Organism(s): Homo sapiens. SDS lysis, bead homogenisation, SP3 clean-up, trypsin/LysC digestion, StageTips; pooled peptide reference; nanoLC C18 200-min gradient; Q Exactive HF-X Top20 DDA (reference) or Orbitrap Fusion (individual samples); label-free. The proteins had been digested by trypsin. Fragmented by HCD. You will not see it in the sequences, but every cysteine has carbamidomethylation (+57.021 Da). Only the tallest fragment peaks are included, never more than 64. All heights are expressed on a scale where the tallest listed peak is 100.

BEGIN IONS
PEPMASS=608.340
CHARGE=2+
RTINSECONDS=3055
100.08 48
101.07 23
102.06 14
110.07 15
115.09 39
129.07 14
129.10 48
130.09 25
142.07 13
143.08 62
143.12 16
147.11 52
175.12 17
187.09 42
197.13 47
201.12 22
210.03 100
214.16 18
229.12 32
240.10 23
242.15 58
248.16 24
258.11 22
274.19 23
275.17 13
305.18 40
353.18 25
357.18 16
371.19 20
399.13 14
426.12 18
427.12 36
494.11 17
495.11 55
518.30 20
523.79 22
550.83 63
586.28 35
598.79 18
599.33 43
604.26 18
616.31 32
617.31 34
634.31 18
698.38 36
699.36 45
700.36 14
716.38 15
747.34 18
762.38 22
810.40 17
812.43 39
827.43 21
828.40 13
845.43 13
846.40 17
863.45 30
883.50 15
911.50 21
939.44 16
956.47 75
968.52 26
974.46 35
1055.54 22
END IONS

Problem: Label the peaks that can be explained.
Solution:
m/z 129.10: y1-H2O
m/z 130.09: y1-NH3
m/z 147.11: y1
m/z 248.16: y2
m/z 305.18: y3
m/z 518.30: y5
m/z 550.83: y10++
m/z 599.33: precursor-H2O++
m/z 698.38: b6
m/z 812.43: b7
m/z 883.50: a8
m/z 911.50: b8
m/z 968.52: b9

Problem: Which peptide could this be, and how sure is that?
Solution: DRVVIDNVGTK
P(correct): 0.98

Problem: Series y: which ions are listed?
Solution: y1, y2, y3, y5 and y10.

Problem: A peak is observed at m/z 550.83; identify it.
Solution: The m/z 550.83 peak is y10++, meaning the last 10 residues (RVVIDNVGTK), charge 2+.

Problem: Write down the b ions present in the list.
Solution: b6, b7, b8 and b9.

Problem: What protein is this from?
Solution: Titin (TTN, Q8WZ42), residues 16075 to 16085.